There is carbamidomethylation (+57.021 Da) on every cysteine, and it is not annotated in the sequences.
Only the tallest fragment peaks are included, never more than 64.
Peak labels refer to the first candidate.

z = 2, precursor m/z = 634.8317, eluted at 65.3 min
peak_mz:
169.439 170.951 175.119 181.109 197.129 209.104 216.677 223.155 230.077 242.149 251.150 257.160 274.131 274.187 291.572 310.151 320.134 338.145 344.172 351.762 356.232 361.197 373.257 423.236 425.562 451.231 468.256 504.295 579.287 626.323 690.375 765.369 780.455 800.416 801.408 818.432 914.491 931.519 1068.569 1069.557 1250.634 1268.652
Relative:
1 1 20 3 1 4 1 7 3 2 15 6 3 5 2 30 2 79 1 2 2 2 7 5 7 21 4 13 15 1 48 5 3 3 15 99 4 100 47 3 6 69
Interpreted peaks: y1 +R = 175.119 | y2 +V = 274.187 | y3 +V = 373.257 | y4 +M = 504.295 | y5 +W = 690.375 | y6 +Q = 818.432 | y7 +L = 931.519 | y8 +H = 1068.569 | b3 +(ac)-SAH = 338.145 | b4 +L = 451.231 | b5 +Q = 579.287 | b6 +W = 765.369 | y2-NH3 = 257.160 | y3-NH3 = 356.232 | y6-NH3 = 801.408 | y7-NH3 = 914.491 | b3-H2O = 320.134 | a3 = 310.151 | a4 = 423.236 | parent-NH3++ = 626.323 | parent = 1268.652 | internal AH-CO = 181.109 | internal AH = 209.104 | internal HL-CO = 223.155 | internal LQ = 242.149 | internal HL = 251.150
Assignment: (ac)-SAHLQWMVVR (confident, 99%)
Modifications: acetylation on the N-terminus
Cleavages seen: 8 of 9
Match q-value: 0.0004
Neutral mass: 1267.649 Da
Residues the ladder does not order: S1-A2

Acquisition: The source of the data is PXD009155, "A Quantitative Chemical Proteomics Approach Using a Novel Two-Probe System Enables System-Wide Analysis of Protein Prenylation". Organisms in this study: Homo sapiens and Mus musculus. The protease used was trypsin. Spectra from Q Exactive.